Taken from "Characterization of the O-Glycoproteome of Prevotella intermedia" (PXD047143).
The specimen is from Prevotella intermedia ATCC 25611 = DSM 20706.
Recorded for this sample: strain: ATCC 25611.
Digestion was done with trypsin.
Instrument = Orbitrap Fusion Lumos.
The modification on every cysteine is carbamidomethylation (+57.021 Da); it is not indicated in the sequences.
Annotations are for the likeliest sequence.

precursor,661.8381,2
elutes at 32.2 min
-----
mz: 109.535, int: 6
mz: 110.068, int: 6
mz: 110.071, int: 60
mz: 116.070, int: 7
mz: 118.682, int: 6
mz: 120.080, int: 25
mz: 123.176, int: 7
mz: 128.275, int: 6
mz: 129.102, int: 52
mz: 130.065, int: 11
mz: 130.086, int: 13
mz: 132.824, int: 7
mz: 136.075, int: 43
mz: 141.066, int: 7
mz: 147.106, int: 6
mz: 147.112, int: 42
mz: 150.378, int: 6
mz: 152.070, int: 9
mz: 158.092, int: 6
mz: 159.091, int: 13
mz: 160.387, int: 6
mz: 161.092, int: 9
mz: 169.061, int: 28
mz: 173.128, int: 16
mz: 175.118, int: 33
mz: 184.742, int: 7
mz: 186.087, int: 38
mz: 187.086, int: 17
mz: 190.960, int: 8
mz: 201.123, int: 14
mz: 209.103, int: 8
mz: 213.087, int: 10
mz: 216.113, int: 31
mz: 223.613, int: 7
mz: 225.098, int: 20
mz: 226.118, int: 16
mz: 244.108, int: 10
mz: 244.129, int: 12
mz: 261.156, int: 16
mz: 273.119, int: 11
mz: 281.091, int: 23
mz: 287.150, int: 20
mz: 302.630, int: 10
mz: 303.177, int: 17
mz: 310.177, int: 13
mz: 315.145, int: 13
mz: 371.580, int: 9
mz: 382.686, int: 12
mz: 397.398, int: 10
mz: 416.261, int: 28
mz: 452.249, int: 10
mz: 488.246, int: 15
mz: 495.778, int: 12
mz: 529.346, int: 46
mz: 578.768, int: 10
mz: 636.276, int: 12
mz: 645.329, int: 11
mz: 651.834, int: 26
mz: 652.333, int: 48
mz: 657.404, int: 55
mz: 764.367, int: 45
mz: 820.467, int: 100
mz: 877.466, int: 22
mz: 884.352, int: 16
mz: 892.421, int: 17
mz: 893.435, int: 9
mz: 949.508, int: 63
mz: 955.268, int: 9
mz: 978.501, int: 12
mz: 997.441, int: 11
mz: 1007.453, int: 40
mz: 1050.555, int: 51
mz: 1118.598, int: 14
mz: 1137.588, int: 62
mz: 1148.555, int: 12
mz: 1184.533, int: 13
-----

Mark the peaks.
175.118 y1; 303.177 y2; 416.261 y3; 529.346 y4; 657.404 y5; 820.467 y6; 949.508 y7; 1050.555 y8; 1137.588 y9; 186.087 b2; 273.119 b3; 1148.555 b10; 169.061 b2-NH3; 158.092 a2; 136.075 imm. Y

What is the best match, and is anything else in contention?
ANSTEYQLLQR - secure, 99%

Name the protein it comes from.
Uncharacterized protein (CTM59_10335, A0A2M8TKM0), residues 634 to 644; it is shared, with other genes numbering 5.

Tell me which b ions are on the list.
b2, b3 and b10.